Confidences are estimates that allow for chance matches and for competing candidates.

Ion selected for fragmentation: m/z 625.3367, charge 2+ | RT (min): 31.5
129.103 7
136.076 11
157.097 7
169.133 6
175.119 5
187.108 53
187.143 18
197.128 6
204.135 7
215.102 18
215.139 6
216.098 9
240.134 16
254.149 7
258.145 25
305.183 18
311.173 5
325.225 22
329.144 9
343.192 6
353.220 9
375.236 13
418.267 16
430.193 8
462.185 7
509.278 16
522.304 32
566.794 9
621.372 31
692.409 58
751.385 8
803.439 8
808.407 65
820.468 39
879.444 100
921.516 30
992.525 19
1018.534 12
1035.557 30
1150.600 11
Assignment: DVNTQAVFSLR - very likely, 90%
Modifications: none | Chemical formula: C54H88N16O18 | Bonds covered: 8 of 10 | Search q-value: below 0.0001 | Stretches of unproven order: D1-V2, S9-L10
Labelled peaks:
mz,ion
175.119,y1
375.236,y3
522.304,y4
621.372,y5
692.409,y6
820.468,y7
921.516,y8
1035.557,y9
215.102,b2
329.144,b3
430.193,b4
803.439,y7-NH3
1018.534,y9-NH3
509.278,y9-H2O++
187.108,a2
216.098,int. NT

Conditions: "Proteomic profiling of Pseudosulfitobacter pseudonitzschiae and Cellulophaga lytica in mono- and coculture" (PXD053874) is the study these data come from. Organisms in this study: Cellulophaga lytica and Pseudosulfitobacter pseudonitzschiae. The sample: material: cells from agar colonies; medium: RMAR agar (1.2% agar). Digest: trypsin. Mass spectrometer: Orbitrap Exploris 480. Fragmentation method: HCD.